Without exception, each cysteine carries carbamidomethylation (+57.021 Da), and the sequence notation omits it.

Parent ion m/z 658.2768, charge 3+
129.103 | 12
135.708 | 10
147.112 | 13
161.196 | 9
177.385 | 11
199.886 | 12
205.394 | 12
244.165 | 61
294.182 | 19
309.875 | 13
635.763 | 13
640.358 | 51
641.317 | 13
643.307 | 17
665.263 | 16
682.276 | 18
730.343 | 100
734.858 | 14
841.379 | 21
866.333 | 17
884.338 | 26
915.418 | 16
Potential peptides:
1. EETHNASDSSGQSSDFFK - 0.90
PTMs: none
Calculated monoisotopic mass: 1971.8082 Da
Explained intensity: 52%
Bond coverage: 7 of 17
Fragment assignments:
147.112 → y1+ +K
294.182 → y2+ +F
643.307 → y5+ +SDF
730.343 → y6+ +S
915.418 → y8+ +GQ
682.276 → b6+
884.338 → b8+ +SD
129.103 → y1-H2O+
841.379 → y7-NH3+
866.333 → b8-H2O+

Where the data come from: The study covers Spodoptera frugiperda and Trichoplusia ni. Sample details: strain: High Five; material: cells; extract: tryptic peptides, high pH reversed-phase prefractionated; method: MaxQuant Andromeda peak list, HCD FTMS. Digest: trypsin. Note that fragments of known charge are reported as if singly charged.